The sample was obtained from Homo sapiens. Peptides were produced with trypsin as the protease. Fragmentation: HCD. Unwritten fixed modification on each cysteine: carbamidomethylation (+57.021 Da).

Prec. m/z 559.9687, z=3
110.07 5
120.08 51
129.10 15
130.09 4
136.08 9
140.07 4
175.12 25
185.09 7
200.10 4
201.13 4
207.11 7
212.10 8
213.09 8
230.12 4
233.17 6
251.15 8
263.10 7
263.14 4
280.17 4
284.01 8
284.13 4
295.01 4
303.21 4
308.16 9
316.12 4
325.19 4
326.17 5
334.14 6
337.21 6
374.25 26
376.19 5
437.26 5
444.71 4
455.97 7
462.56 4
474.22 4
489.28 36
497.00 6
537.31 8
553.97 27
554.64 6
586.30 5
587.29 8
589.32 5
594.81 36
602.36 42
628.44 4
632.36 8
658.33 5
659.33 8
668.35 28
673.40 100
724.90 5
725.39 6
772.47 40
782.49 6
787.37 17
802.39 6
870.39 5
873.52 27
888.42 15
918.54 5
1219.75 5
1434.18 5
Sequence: QTLFDAETVALDAKR, 99%
Modified residues: none | Chemical formula: C73H120N20O25 | Calculated monoisotopic mass: 1676.8733 Da | Mass error: +6.5 ppm | Protein's organism: Homo sapiens | Residues the ladder does not order: Q1-T2, A6-E7
Ions assigned:
ion	m/z
y1	175.12
y2	303.21
y3	374.25
y4	489.28
y5	602.36
y6	673.40
y6++	337.21
y7	772.47
y8	873.52
y8++	437.26
y10++	537.31
y11++	594.81
y12++	668.35
y13++	724.90
b2	230.12
y11-NH3++	586.30
b2-H2O	212.10
b2-NH3	213.09
b3-H2O	325.19
b3-NH3	326.17
b5-H2O	587.29
b6-H2O	658.33
b7-H2O	787.37
b8-H2O	888.42
p-H2O+++	553.97
internal TV	201.13
internal FD	263.10
internal DAE	316.12
internal FDA	334.14
internal LFD	376.19
immonium F	120.08